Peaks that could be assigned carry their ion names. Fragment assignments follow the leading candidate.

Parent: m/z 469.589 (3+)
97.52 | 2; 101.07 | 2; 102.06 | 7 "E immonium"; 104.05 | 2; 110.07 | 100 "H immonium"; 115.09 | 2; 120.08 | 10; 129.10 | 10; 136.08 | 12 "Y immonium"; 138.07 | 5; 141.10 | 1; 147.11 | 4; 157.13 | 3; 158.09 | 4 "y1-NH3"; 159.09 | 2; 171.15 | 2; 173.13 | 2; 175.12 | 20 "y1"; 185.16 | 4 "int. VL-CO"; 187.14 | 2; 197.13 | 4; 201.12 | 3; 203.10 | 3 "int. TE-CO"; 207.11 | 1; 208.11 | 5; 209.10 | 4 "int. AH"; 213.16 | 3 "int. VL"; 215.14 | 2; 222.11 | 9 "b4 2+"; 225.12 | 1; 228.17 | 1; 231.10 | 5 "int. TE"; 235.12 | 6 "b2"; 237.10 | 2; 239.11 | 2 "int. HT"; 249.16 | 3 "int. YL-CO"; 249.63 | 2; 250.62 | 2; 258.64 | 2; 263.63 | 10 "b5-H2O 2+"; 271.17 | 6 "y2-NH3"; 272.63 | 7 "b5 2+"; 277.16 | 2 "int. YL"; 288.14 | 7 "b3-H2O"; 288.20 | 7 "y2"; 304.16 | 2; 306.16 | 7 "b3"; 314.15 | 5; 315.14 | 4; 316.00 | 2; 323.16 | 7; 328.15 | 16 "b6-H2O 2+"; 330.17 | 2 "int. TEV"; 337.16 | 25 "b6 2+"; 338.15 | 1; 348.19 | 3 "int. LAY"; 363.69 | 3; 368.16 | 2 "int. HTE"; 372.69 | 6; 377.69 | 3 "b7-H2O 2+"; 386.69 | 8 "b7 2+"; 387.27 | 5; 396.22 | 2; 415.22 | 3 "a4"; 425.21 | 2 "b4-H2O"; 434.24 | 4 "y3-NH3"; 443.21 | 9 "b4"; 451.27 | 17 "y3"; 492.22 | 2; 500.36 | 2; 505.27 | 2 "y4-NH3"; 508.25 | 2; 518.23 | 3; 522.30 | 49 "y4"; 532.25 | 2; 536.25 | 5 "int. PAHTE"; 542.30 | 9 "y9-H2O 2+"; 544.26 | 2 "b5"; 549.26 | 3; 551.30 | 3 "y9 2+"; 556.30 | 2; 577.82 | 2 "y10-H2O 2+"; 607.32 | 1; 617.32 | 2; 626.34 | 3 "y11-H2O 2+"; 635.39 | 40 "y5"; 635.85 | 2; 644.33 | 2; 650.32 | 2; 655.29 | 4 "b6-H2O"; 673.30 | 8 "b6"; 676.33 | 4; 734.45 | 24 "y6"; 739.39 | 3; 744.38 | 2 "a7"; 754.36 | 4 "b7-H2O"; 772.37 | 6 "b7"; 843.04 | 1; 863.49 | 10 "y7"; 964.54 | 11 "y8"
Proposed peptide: HPAHTEVLAYLR
Match confidence: 99%
Other candidates: none
Modifications: none
Chemical formula: C64H99N19O17
Calculated mass: 1405.7466 Da
Cleavages seen: 10 of 11
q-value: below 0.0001
Precursor neutral mass: 1405.745 Da
Order not shown by the fragments: H1-P2

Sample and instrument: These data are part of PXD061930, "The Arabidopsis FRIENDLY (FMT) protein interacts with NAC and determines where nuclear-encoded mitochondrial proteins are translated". The sample was obtained from Arabidopsis thaliana. The sample: material: seedlings; time: 8 days growth, 6 h biotin labelling; medium: liquid medium; extract: streptavidin-purified biotinylated proteins, on-bead trypsin digest. Digestion was done with trypsin. Tandem mass spectra were obtained on Q Exactive Plus.